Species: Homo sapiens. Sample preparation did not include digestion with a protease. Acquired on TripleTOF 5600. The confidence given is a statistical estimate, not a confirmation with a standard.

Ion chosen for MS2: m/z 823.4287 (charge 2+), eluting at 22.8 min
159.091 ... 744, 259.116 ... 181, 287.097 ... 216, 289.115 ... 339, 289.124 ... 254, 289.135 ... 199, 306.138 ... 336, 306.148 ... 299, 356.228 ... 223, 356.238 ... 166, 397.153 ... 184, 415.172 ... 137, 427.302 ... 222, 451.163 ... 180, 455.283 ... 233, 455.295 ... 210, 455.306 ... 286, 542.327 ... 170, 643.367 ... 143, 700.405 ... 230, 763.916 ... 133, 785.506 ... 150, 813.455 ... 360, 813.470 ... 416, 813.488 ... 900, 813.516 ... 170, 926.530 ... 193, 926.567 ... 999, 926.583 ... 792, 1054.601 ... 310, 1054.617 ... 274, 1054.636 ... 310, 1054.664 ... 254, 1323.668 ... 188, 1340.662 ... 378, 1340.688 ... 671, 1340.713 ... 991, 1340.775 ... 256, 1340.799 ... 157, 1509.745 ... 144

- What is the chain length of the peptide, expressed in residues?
  16 amino acid residues.

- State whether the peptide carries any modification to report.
  No modification to report.

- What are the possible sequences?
  KAGVVSTGLIQNGDWT, 0.99

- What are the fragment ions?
  159.091 = W immonium | 287.097 = internal NGD | 306.148 = y2+ | 356.228 = b4+ | 427.302 = a5+ | 455.295 = b5+ | 542.327 = b6+ | 643.367 = b7+ | 700.405 = b8+ | 763.916 = b15++ | 813.488 = b9+ | 926.567 = b10+ | 1054.617 = b11+ | 1323.668 = b14-NH3+ | 1340.713 = b14+ | 1509.745 = b15-NH3+

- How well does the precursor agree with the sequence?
  The calculated value is m/z 823.4308, and the resulting error is -2.6 ppm.